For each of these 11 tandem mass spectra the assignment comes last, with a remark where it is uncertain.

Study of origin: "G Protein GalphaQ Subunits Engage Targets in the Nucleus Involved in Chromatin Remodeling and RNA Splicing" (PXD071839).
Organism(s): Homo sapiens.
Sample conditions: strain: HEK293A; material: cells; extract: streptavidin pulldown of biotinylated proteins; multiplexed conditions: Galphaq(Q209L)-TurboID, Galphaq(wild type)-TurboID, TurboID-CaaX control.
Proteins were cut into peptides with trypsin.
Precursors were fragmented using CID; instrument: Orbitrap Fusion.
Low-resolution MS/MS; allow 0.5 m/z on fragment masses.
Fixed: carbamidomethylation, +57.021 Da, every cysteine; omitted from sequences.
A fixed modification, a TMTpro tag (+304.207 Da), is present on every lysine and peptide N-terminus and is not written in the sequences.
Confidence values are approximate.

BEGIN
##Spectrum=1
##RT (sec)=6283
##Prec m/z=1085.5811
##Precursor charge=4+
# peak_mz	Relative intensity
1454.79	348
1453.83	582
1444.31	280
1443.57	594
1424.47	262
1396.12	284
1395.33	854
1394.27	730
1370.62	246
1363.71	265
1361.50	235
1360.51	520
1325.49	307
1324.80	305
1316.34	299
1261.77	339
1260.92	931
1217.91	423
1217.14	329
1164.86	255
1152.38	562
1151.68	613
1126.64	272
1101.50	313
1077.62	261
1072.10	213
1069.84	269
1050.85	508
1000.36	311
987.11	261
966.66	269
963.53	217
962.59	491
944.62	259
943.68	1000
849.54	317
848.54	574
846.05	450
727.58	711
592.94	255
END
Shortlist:
* NTNTINN[Deamidated]GTQQQAQSMTTTIKPGDDWKK picked at isotope +1 (40%)
* N[Deamidated]TNTINNGTQQQAQSMTTTIKPGDDWKK picked at isotope +1 (20%)
* NTNTIN[Deamidated]NGTQQQAQSMTTTIKPGDDWKK picked at isotope +1 (10%)
* NTN[Deamidated]TINNGTQQQAQSMTTTIKPGDDWKK picked at isotope +1 (10%)
Fragment matches for the leading candidate: {"y4 2+": 592.94, "y7 2+": 727.58, "b5": 848.54, "b5 13C": 849.54, "y8 2+": 943.68, "b6": 962.59, "b6 13C": 963.53, "y9 2+": 1000.36, "y10 2+": 1050.85, "y3 or b17 2+": 1069.84, "b7": 1077.62, "y11 2+": 1101.50, "y22 3+": 1126.64, "y12 2+": 1151.68, "y14 2+": 1260.92, "y15 2+": 1324.80, "y16 2+": 1360.51, "b10": 1363.71, "y17 2+": 1424.47, "b21 2+": 1443.57, "y7": 1453.83, "y7 13C": 1454.79}

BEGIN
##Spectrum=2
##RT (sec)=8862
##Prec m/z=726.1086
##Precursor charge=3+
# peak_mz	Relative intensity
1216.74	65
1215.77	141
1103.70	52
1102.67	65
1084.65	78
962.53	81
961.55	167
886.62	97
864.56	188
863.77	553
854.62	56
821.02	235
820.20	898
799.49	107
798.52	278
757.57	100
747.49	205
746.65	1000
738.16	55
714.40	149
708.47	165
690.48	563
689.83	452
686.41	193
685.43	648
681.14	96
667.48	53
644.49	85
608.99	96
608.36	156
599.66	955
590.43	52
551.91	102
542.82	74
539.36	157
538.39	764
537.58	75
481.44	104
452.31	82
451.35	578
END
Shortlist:
* LIILEN[Deamidated]TIYLFSK (98%)
Fragment matches: {"y1": 451.35, "y1 13C": 452.31, "y5 2+": 481.44, "y2": 538.39, "y2 13C": 539.36, "b7-H2O 2+": 542.82, "b7 2+": 551.91, "b8-H2O 2+": 599.66, "b8 2+": 608.36, "b3": 644.49, "y3-H2O": 667.48, "b9-H2O 2+": 681.14, "y3": 685.43, "y3 13C": 686.41, "b9 2+": 689.83, "b10 2+": 746.65, "b4": 757.57, "y4": 798.52, "y4 13C": 799.49, "b11 2+": 820.20, "b12-H2O 2+": 854.62, "b12 2+": 863.77, "b5": 886.62, "y5": 961.55, "y5 13C": 962.53, "b7-H2O": 1084.65, "b7": 1102.67, "b7 13C": 1103.70, "b8": 1215.77, "b8 13C": 1216.74}

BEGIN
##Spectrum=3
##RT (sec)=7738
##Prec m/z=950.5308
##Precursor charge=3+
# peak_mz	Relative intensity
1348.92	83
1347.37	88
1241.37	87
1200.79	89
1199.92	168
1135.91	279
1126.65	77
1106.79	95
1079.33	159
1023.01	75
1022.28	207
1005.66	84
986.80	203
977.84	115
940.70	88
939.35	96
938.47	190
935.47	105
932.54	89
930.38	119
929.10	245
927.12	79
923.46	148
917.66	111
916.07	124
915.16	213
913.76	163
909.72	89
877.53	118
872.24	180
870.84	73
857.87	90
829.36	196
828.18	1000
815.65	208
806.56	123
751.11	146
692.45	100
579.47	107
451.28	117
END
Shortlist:
* LSLSNMHTAQLELTQANLQK picked at isotope +1 (40%)
* LSLSN[Deamidated]MHTAQLELTQANLQK (20%)
* LSLSNMHTAQ[Deamidated]LELTQANLQK (15%)
Fragment matches for the leading candidate: {"y1": 451.28, "y2": 579.47, "y3": 692.45, "b11 2+": 751.11, "y4 or b12-H2O 2+": 806.56, "b12 2+": 815.65, "b13 2+": 872.24, "y5": 877.53, "b6-H2O": 932.54, "b15 2+": 986.80, "y6": 1005.66, "b16 2+": 1022.28, "b17 2+": 1079.33, "y7": 1106.79, "b18-H2O 2+": 1126.65, "b18 2+": 1135.91, "b19 2+": 1199.92}

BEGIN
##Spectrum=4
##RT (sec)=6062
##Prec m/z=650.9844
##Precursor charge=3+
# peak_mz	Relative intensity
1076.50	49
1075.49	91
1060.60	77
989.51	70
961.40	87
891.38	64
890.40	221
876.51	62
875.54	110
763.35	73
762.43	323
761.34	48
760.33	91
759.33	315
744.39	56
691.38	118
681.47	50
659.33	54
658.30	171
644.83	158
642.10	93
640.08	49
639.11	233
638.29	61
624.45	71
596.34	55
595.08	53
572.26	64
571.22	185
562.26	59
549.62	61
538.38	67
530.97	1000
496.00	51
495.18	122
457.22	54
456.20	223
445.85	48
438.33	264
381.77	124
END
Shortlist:
* AADEALNAMTSN[Deamidated]GSHR picked at isotope +1 (90%)
Fragment matches: {"b5 2+": 381.77, "y4-H2O or b6 2+": 438.33, "y8 2+": 445.85, "y4": 456.20, "y4 13C": 457.22, "b8 2+": 530.97, "y10 2+": 538.38, "b3": 562.26, "y5": 571.22, "y5 13C": 572.26, "y11 2+": 595.08, "b9 2+": 596.34, "prec-H2O 3+": 644.83, "y6": 658.30, "y6 13C": 659.33, "b11-H2O 2+": 681.47, "b4": 691.38, "b5-H2O": 744.39, "y7": 759.33, "y7 13C": 760.33, "b5": 762.43, "b5 13C": 763.35, "b6": 875.54, "b6 13C": 876.51, "y8": 890.40, "y8 13C": 891.38, "y9": 961.40, "b7": 989.51, "b8": 1060.60, "y10": 1075.49, "y10 13C": 1076.50}

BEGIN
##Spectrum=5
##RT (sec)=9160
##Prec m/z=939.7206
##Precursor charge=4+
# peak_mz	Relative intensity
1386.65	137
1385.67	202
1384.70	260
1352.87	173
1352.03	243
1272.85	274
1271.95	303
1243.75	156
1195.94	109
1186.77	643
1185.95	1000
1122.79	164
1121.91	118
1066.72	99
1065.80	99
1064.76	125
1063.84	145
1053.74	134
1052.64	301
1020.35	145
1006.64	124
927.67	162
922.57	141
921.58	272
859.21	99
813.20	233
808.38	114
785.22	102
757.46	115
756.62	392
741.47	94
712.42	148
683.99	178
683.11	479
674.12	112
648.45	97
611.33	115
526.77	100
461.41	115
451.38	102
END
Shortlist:
* IVMCLMCGDPFSADDILFPVLQSQTCK picked at isotope +2 (75%)
* IVMCLMCGDPFSADDILFPVLQ[Deamidated]SQTCK picked at isotope +1 (20%)
Fragment matches for the leading candidate: {"y1": 451.38, "y2": 611.33, "b3": 648.45, "y9 2+": 683.11, "y3": 712.42, "y10 2+": 756.62, "b4": 808.38, "y11 2+": 813.20, "b5": 921.58, "b5 13C": 922.57, "y15 2+": 1020.35, "b6": 1052.64, "b6 13C": 1053.74, "y16 2+": 1063.84, "y18 2+": 1185.95, "b18 2+": 1195.94, "y20 2+": 1271.95, "y21 2+": 1352.03, "b9": 1384.70, "b9 13C": 1385.67}

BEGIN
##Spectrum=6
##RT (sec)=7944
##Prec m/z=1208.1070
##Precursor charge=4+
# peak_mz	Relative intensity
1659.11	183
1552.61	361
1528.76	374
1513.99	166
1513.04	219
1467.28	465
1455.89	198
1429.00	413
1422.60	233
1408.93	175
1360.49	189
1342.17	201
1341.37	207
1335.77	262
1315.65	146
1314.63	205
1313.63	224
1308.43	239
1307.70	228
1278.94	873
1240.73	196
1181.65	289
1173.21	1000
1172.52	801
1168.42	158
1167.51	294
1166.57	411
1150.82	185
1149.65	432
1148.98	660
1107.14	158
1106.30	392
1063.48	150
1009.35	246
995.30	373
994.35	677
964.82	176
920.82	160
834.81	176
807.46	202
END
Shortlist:
* TKKPGAGDTAFPGTGGFSATFDYQQAFGN[Deamidated]STGGFDGQAR picked at isotope +1 (60%)
* TKKPGAGDTAFPGTGGFSATFDYQQAFGNSTGGFDGQAR picked at isotope +2 (15%)
* TKKPGAGDTAFPGTGGFSATFDYQQ[Deamidated]AFGNSTGGFDGQAR picked at isotope +1 (5%)
* TKKPGAGDTAFPGTGGFSATFDYQ[Deamidated]QAFGNSTGGFDGQAR picked at isotope +1 (5%)
Fragment matches for the leading candidate: {"y8": 807.46, "b8 2+": 834.81, "b10 2+": 920.82, "b11 2+": 994.35, "b23 3+": 1063.48, "b24 3+": 1106.30, "b25 3+": 1148.98, "b26 3+": 1172.52, "b29 3+": 1278.94, "b32 3+": 1360.49, "b22 2+": 1513.04, "b37 3+": 1528.76}

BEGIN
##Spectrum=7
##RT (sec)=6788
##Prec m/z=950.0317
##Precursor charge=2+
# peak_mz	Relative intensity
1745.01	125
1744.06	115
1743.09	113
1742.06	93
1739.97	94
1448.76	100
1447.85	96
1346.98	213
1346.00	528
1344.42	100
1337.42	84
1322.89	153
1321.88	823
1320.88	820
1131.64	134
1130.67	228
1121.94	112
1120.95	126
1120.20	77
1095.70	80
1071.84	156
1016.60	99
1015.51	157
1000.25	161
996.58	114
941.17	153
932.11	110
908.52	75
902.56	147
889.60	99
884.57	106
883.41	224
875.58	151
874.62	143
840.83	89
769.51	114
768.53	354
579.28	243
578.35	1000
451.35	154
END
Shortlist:
* GTDPQVIDMSVK picked at isotope +1 (99%)
Fragment matches: {"y1": 451.35, "b3": 578.35, "b3 13C": 579.28, "y4": 768.53, "y4 13C": 769.51, "y5": 883.41, "b6": 902.56, "y6": 996.58, "b7": 1015.51, "b7 13C": 1016.60, "y7": 1095.70, "b8": 1130.67, "b8 13C": 1131.64, "y9": 1320.88, "y9 13C": 1321.88, "b11": 1447.85, "b11 13C": 1448.76}

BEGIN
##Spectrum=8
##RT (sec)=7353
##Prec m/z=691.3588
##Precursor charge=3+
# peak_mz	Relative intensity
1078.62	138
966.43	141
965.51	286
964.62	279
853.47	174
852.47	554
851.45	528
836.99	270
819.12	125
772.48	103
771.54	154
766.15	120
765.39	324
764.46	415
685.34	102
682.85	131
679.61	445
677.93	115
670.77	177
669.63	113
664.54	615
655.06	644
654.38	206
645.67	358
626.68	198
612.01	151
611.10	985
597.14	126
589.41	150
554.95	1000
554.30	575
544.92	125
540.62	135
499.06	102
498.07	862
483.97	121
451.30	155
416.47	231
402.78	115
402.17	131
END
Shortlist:
* HGQGFYLISPSEFER picked at isotope +1 (80%)
* HGQ[Deamidated]GFYLISPSEFER (5%)
Fragment matches for the leading candidate: {"b5 2+": 416.47, "y3": 451.30, "b6 2+": 498.07, "b7 2+": 554.30, "b8 2+": 611.10, "b9 2+": 654.38, "y6": 764.46, "y7": 851.45, "y8": 964.62}

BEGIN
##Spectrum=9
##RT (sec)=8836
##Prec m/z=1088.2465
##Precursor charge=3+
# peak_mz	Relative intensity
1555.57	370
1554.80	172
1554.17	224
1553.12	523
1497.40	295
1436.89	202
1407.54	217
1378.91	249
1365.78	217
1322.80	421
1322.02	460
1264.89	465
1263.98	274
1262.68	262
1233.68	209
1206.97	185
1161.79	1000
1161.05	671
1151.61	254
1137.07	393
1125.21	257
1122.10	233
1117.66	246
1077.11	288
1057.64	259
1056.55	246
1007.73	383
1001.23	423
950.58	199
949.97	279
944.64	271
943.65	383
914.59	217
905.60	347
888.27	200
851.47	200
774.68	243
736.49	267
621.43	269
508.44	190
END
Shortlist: unassigned

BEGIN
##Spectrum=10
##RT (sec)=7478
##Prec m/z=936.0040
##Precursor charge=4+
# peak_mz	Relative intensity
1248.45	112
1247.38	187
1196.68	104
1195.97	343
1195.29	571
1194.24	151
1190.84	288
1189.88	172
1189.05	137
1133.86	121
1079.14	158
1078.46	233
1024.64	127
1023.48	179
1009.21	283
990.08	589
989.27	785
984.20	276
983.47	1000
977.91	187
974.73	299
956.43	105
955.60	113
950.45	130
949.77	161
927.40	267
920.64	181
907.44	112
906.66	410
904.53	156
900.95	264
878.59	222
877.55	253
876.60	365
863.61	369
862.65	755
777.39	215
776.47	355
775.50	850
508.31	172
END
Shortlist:
* EMPDTGGLWKPASSAEINHSFTPGLGK picked at isotope +1 (70%)
* EMPDTGGLWKPASSAEIN[Deamidated]HSFTPGLGK (10%)
Fragment matches for the leading candidate: {"y2": 508.31, "y5": 775.50, "y5 13C": 776.47, "b10 2+": 862.65, "y6": 876.60, "y6 13C": 877.55, "b20 3+": 906.66, "y17 2+": 1009.21, "y7": 1023.48, "y7 13C": 1024.64, "b25 3+": 1078.46, "b16 2+": 1133.86, "b18 2+": 1247.38}

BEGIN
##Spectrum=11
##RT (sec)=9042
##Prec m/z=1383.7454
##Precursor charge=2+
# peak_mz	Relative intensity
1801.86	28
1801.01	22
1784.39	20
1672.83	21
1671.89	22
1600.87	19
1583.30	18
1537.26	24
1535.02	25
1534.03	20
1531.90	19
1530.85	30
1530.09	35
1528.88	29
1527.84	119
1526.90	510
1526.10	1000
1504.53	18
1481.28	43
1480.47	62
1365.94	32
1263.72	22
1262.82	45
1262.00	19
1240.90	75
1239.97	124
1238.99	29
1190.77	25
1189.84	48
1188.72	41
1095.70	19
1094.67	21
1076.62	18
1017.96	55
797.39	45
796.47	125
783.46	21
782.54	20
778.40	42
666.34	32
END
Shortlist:
* VFDWIEANLSEQQIVSNTLVR picked at isotope +1 (50%)
Fragment matches: {"b3": 666.34, "b6-H2O": 1076.62, "b6": 1094.67, "b8-NH3": 1262.82, "b8-NH3 13C": 1263.72, "y14": 1600.87, "y15": 1671.89, "y15 13C": 1672.83, "y16": 1801.01, "y16 13C": 1801.86}